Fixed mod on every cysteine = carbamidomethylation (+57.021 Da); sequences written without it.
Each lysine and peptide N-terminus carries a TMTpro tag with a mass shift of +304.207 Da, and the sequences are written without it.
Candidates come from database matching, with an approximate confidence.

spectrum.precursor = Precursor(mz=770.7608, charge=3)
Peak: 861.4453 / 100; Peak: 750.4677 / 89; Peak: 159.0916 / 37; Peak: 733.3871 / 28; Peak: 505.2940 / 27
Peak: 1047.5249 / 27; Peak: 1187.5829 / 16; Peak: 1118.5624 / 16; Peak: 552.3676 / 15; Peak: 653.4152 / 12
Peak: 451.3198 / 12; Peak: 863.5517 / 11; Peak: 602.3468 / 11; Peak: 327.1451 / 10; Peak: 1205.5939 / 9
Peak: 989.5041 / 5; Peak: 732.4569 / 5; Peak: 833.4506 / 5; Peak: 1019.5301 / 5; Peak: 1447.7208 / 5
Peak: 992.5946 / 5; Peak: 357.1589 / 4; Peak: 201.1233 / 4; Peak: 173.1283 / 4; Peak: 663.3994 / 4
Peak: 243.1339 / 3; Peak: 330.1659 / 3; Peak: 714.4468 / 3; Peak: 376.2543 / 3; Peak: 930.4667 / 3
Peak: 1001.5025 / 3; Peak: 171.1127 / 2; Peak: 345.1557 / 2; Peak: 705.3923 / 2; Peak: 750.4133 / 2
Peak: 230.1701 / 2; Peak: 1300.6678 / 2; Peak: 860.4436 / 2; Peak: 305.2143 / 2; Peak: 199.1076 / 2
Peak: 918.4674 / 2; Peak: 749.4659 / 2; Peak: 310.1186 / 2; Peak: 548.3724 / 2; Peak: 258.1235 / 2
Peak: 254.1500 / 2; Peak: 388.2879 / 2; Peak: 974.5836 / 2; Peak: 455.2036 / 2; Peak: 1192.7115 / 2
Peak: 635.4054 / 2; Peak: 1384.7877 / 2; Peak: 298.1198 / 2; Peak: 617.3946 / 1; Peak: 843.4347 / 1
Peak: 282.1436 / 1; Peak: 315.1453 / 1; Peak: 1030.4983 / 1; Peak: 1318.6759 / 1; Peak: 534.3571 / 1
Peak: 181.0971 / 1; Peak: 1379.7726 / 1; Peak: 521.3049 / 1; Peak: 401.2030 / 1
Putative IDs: {"AEPMQWASLELPTTK": "secure, 99%"}
Modified residues: only the fixed ones
Theoretical neutral mass: 2309.2586 Da
Bonds covered: 14 of 14
Protein: Cysteine and histidine-rich domain-containing protein 1 (Chordc1, D4A4T9)
Position in protein: 307-321
Species: Rattus norvegicus
Measured neutral mass: 2309.261 Da
Labelled peaks:
* 861.4453 = b5
* 750.4677 = y4
* 159.0916 = immonium W
* 733.3871 = b4
* 505.2940 = b2
* 1047.5249 = b6
* 1187.5829 = b8-H2O
* 1118.5624 = b7
* 552.3676 = y2
* 653.4152 = y3
* 451.3198 = y1
* 863.5517 = y5
* 602.3468 = b3
* 327.1451 = internal WAS-H2O
* 1205.5939 = b8
* 732.4569 = y4-H2O
* 833.4506 = a5
* 1019.5301 = a6
* 1447.7208 = b10
* 992.5946 = y6
* 357.1589 = internal PMQ
* 201.1233 = internal SL
* 173.1283 = internal SL-CO
* 243.1339 = internal LE
* 330.1659 = internal SLE
* 376.2543 = b1
* 171.1127 = internal PT-CO
* 345.1557 = internal WAS
* 705.3923 = a4
* 1300.6678 = b9-H2O
* 305.2143 = intact tag
* 199.1076 = internal PT
* 258.1235 = internal WA
* 974.5836 = y6-H2O
* 1192.7115 = y8
* 635.4054 = y3-H2O
* 843.4347 = b5-H2O
* 315.1453 = internal QW
* 1030.4983 = b6-NH3
* 1318.6759 = b9
* 534.3571 = y2-H2O
* 181.0971 = internal PT-H2O
* 401.2030 = internal ASLE

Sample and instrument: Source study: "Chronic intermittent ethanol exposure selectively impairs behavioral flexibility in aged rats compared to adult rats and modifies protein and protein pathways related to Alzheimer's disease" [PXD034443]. Sample: Rattus norvegicus. Sample details: material: hippocampus; time: young adult (8 weeks old at start); tmt mix: ethanol gavage and water gavage rats; fraction: 7. Protease used: trypsin. The instrument used was Q Exactive HF.